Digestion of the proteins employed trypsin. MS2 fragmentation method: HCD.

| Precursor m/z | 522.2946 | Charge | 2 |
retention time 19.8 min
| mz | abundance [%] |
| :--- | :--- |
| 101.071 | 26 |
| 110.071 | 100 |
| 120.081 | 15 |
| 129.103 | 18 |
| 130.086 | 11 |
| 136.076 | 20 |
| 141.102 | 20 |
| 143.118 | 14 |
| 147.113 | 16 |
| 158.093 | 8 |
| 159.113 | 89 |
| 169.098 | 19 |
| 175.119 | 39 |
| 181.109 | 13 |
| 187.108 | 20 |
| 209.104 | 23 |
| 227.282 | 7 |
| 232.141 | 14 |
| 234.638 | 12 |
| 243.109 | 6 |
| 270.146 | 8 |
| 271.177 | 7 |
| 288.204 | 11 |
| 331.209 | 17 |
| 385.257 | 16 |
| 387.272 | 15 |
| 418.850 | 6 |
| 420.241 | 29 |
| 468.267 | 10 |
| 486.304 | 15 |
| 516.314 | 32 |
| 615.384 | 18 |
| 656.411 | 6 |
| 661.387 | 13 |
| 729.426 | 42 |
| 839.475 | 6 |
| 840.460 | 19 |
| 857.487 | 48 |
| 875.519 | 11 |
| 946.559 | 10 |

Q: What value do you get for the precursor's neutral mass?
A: 1042.575 Da, calculated as (m/z − 1.00728) × 2.

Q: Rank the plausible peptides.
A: SVQNVEVLR
Assignment confidence: secure

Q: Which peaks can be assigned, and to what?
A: Imm-Q = 101.071 | y1-NH3 = 158.093 | a2 = 159.113 | b2-H2O = 169.098 | y1 = 175.119 | b2 = 187.108 | internal QN = 243.109 | y2-NH3 = 271.177 | y2 = 288.204 | y3 = 387.272 | y7-H2O++ = 420.241 | y4 = 516.314 | y5 = 615.384 | y6 = 729.426 | y7-H2O = 839.475 | y7-NH3 = 840.460 | y7 = 857.487